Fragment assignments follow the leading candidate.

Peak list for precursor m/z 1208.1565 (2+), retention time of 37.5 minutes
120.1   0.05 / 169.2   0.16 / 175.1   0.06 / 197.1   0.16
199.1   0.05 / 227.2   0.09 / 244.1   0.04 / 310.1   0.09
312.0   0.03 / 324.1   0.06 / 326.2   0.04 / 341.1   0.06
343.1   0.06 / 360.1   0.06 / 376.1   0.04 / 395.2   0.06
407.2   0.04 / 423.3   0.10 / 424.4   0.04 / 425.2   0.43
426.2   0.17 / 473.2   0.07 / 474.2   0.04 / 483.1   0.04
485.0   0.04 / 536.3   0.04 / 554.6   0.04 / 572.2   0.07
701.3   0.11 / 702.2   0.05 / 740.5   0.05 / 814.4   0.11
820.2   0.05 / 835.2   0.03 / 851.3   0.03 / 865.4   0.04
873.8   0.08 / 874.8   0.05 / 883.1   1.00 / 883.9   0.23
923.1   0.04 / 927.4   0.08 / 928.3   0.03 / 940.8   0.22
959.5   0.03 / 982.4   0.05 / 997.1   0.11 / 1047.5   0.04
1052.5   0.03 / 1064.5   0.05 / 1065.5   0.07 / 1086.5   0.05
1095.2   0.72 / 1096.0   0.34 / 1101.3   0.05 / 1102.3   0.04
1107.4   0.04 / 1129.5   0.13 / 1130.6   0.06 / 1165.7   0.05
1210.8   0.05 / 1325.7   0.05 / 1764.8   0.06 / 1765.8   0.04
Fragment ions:
175.1  y1
360.1  y3
473.2  y4
572.2  y5
701.3  y6
814.4  y7
927.4  y8
1064.5  y9
1165.7  y10
1325.7  y11
1764.8  y15
883.1  y15++
940.8  y16++
997.1  y17++
1095.2  y19++
227.2  b2
324.1  b3
423.3  b4
536.3  b5
343.1  y3-NH3
1047.5  y9-NH3
873.8  y15-H2O++
199.1  a2
395.2  a4
424.4  b4 13C
702.2  y6 13C
928.3  y8 13C
1765.8  y15 13C
Peptide matches:
- LLPVLDPNEVC(cam)THLLEVLNAR | near certain
Modified residues: carbamidomethylation on C11
Chemical formula: C107H179N29O32S
Precursor mass error: -0.3 ppm
Explained intensity: 55%
Organism: Drosophila melanogaster

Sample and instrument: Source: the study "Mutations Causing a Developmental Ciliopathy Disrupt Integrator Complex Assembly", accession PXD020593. Organisms in this study: Drosophila melanogaster and Homo sapiens. Recorded for this sample: strain: S2. The proteins underwent trypsin digestion. Source instrument: Orbitrap Fusion. Expect fragment mass errors of up to 0.5 m/z.